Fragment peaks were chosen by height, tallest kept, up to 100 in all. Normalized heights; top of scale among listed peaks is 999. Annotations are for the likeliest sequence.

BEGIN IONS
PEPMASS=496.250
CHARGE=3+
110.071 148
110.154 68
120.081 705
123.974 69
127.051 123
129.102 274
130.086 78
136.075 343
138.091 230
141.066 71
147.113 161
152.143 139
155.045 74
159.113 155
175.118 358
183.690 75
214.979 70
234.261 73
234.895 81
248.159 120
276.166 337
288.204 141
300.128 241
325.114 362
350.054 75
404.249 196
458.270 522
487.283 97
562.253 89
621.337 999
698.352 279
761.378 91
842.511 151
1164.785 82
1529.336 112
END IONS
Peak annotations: y1 at 147.113, y2 at 248.159, y4 at 404.249, y6 at 698.352, b3 at 300.128, b5 at 562.253, y1-H2O at 129.102, y1-NH3 at 130.086, y5-CH4SO at 487.283, b2-NH3 at 155.045, immonium F at 120.081, immonium Y at 136.075
Sequence: GNQYVLNFM[Oxidation]GVTK (confidence 0.99)
Mods: oxidation on M9; Molecular formula: C66H103N17O20S; Calculated mass: 1485.7286 Da; Bonds covered: 6 of 12; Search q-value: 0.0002

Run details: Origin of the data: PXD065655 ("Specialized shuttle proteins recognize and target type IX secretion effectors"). Organism(s): Flavobacterium johnsoniae. Sample conditions: strain: CJ1827 (streptomycin-resistant derivative of ATCC 17061); material: cell lysate; medium: Casitone Yeast Extract (CYE); extract: anti-GFP co-immunoprecipitation after DSSO cross-linking. Proteins were digested with trypsin. Measurements were performed with Q Exactive Plus as the instrument. These are deconvoluted peaks, so an ion of higher charge, the precursor included, can appear at its 1+ m/z.